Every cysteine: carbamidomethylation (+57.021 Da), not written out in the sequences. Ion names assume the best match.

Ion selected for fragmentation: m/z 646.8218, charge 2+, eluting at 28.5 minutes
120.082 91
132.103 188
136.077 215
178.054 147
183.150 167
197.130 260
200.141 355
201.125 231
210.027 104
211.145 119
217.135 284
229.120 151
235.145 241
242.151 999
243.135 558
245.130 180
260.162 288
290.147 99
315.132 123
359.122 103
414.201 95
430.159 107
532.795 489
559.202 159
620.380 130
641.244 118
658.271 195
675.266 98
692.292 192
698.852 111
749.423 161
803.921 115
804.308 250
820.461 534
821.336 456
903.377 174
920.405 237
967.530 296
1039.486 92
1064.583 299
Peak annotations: y1 +I 132.103 | y2 +Q 260.162 | b6 692.292 | b7 +E 821.336 | b8 +V 920.405 | y2-H2O 242.151 | y2-NH3 243.135 | b2-H2O 245.130 | b6-NH3 675.266 | b7-NH3 804.308 | b8-NH3 903.377 | a2 235.145 | int ENA 315.132 | int DEN 359.122 | int NAEV 414.201 | int DENA 430.159 | imm(Y) 136.077
Proposed sequence: YVDENAEVIQI (confidence 0.99)
Precursor error: -0.4 ppm | Share of listed intensity explained: 49% | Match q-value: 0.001 | Source protein: Hemerythrin HHE cation binding domain protein (KsCSTR_40340, Q1Q7N9) | Species: Kuenenia stuttgartiensis | Observed mass: 1291.629 Da | Stretches of unproven order: Y1-A6

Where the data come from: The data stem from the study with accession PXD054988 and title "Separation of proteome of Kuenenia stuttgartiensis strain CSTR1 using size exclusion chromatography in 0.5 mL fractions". The sample originates from Candidatus Kuenenia stuttgartensis. French press lysis, SEC (Superdex 200, 100 mM ammonium bicarbonate), GAPDH internal standard, DTT/IAA, trypsin digestion, C18 desalting, nano-LC-MS/MS on Orbitrap Fusion, 60 min gradient. Cleavage enzyme: trypsin. The instrument was Orbitrap Fusion, and the fragmentation method was HCD.